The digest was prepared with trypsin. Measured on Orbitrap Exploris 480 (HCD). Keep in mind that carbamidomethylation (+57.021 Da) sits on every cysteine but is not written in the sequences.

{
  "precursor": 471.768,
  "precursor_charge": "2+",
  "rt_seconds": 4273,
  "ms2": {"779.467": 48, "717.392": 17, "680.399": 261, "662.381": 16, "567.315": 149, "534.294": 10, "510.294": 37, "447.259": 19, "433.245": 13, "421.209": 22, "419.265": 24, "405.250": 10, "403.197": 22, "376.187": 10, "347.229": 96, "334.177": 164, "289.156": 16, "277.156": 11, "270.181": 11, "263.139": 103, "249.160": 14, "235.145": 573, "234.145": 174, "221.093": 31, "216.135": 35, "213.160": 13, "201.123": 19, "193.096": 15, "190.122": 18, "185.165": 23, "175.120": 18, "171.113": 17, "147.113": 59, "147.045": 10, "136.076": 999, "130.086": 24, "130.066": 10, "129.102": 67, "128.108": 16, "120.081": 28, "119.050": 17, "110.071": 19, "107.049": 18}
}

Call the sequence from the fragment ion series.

In neutral form, the 2+ precursor at m/z 471.768 has a mass of 941.521 Da.

We read the y series from the C-terminus, starting from water plus a proton (19.018):
y1 147.113: +128.095 = K
y2 234.145: +87.032 = S
y3 347.229: +113.084 = L/I
y4 510.294: +163.065 = Y
y5 567.315: +57.021 = G
y6 680.399: +113.084 = L/I
y7 779.467: +99.068 = V
The gap from the last y ion to the whole peptide (MH+) is 163.06, which corresponds to Y

b ladder from the N-terminus, baseline proton = 1.007:
b2 263.139: +262.132 = maybe V + Y; order not shown
b4 433.245: +170.106 = maybe A + V, or G + L/I; order not shown

The matched peptide is YVIGYLSK, calculated mass 941.522 Da. The ladders do not distinguish L from I.

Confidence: high
Explained peaks: y1 at 147.113, y2 at 234.145, y3 at 347.229, y4 at 510.294, y5 at 567.315, y6 at 680.399, y7 at 779.467, b2 at 263.139, b4 at 433.245, y1-H2O at 129.102, y1-NH3 at 130.086, y2-H2O at 216.135, y6-H2O at 662.381, a2 at 235.145, a4 at 405.250, internal IG at 171.113, internal VI-CO at 185.165, internal GY-CO at 193.096, internal LS at 201.123, internal VI at 213.160, internal GY at 221.093, internal YL-CO at 249.160, internal VIG at 270.181, internal YL at 277.156, internal IGY at 334.177, internal GYLS at 421.209, internal IGYL at 447.259, immonium Y at 136.076